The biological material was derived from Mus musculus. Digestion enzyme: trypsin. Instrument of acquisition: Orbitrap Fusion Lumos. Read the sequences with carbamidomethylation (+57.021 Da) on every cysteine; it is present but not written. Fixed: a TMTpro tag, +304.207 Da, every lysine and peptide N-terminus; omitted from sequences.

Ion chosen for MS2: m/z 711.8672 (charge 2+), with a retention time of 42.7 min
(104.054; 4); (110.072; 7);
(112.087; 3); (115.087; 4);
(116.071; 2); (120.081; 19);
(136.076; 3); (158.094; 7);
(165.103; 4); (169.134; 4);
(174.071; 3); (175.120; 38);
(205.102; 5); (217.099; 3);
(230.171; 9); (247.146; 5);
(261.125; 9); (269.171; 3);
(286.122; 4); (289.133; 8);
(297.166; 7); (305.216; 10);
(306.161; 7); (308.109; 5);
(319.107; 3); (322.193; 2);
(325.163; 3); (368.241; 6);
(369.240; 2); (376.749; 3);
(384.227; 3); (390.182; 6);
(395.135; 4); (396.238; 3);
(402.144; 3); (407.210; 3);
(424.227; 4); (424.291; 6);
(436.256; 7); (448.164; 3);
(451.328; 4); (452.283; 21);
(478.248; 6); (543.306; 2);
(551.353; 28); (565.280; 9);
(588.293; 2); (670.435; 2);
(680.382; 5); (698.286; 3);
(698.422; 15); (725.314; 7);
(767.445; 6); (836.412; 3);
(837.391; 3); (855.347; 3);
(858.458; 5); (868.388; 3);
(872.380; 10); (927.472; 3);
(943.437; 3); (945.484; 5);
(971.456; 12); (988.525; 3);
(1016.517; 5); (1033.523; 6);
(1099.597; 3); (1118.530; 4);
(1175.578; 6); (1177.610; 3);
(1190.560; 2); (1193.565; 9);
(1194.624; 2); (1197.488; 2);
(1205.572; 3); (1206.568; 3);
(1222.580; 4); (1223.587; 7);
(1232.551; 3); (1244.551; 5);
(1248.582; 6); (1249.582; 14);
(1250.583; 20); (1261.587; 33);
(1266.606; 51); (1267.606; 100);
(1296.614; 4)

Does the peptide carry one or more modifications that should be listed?
Modifications to report: none.

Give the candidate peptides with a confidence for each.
{"FVFCSATMR": "99%"}

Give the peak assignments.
{"M immonium": 104.054, "R-NH3 immonium": 112.087, "F immonium": 120.081, "y1-NH3": 158.094, "y1": 175.120, "y2-NH3": 289.133, "tag ion": 305.216, "y2": 306.161, "int CSA": 319.107, "y3-NH3": 390.182, "y3": 407.210, "a1": 424.291, "b1": 452.283, "y4": 478.248, "b2": 551.353, "y5": 565.280, "a3": 670.435, "b3": 698.422, "y6": 725.314, "y7-NH3": 855.347, "b4": 858.458, "y7": 872.380, "b5-H2O": 927.472, "b5": 945.484, "y8": 971.456, "a6": 988.525, "b6": 1016.517}

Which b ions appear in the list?
b1, b2, b3, b4, b5 and b6.

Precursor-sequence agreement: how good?
Calculated m/z 711.8633 implies an error of +5.5 ppm.

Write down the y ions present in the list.
y1, y2, y3, y4, y5, y6, y7 and y8.